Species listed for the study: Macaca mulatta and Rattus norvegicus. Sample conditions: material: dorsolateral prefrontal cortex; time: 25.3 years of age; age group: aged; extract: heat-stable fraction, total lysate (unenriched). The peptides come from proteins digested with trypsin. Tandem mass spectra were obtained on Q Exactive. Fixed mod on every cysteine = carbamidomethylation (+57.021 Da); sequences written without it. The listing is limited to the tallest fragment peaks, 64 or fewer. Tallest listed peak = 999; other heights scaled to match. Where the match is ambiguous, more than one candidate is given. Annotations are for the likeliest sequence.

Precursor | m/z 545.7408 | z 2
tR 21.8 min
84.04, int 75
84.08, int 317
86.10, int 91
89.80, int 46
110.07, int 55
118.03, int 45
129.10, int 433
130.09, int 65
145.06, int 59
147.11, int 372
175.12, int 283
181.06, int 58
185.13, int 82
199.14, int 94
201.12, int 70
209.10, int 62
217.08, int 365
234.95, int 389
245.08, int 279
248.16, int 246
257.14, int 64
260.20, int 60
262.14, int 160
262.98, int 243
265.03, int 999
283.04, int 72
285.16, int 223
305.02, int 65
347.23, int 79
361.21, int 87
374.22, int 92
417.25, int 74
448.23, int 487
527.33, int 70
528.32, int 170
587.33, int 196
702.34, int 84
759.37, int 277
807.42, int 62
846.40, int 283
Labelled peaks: y1 +R (175.12), y3 +AQ (374.22), y6 +GGV (587.33), y8 +GD (759.37), y9 +S (846.40), b2 +DE (245.08), y5-NH3^2 (257.14), a2 (217.08), GGVA internal (285.16), E-H2O immonium (84.04)
Best match: DESGDGGVAQR - 99%
PTMs: none
Calculated monoisotopic mass: 1089.4687 Da
Precursor error: -1.5 ppm
Order not shown by the fragments: D1-E2, G4-D5, G6-V8, A9-Q10